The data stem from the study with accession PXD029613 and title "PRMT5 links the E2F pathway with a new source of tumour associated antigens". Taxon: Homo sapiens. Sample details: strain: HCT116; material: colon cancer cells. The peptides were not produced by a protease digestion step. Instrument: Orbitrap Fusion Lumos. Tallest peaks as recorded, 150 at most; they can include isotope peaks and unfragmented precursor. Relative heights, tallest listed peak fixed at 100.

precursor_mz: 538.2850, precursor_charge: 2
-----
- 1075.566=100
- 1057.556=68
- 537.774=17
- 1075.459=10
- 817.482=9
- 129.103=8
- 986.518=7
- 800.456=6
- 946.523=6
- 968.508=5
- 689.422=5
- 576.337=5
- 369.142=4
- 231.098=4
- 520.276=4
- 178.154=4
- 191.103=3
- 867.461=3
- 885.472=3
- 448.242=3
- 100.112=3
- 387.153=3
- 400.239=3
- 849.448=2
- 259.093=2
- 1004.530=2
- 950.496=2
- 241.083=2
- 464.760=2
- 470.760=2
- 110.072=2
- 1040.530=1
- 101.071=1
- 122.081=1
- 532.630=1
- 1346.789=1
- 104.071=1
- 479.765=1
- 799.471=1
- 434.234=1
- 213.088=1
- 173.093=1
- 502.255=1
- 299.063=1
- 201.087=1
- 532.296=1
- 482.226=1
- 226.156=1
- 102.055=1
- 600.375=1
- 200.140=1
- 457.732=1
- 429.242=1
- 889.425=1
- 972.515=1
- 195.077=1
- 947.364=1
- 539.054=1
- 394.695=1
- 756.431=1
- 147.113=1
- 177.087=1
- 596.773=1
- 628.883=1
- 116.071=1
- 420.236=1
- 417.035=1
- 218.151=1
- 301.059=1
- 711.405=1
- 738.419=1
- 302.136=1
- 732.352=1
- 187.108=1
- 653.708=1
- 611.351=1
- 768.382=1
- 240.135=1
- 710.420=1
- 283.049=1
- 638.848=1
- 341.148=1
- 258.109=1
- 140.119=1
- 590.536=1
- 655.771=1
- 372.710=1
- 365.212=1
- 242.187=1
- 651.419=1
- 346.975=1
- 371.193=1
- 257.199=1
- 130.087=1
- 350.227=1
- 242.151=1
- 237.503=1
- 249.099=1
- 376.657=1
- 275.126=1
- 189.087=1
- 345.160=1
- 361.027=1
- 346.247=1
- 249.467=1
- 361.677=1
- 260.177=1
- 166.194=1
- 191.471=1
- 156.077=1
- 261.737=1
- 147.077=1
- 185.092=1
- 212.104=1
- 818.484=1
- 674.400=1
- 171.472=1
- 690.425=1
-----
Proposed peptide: EEQLKKETA (firm)
Precursor error: -0.2 ppm | Matched intensity: 53% | Backbone bonds with an ion: 8 of 8 | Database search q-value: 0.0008 | From protein: Rab GTPase-binding effector protein 1 (RABEP1, Q15276) | Species: Homo sapiens | Measured neutral mass: 1074.555 Da | Residues the ladder does not order: none
Explained peaks:
191.103	y2+ +TA
448.242	y4+ +KE
576.337	y5+ +K
689.422	y6+ +L
817.482	y7+ +Q
946.523	y8+ +E
259.093	b2+ +EE
387.153	b3+ +Q
756.431	b6+ +LKK
885.472	b7+ +E
986.518	b8+ +T
173.093	y2-H2O+
302.136	y3-H2O+
799.471	y7-H2O+
800.456	y7-NH3+
400.239	y7-H2O++
464.760	y8-H2O++
241.083	b2-H2O+
369.142	b3-H2O+
482.226	b4-H2O+
738.419	b6-H2O+
867.461	b7-H2O+
434.234	b7-H2O++
968.508	b8-H2O+
102.055	a1+
231.098	a2+
1075.566	parent+
371.193	int(EQL)
101.071	imm Q
690.425	y6+ M+1
818.484	y7+ M+1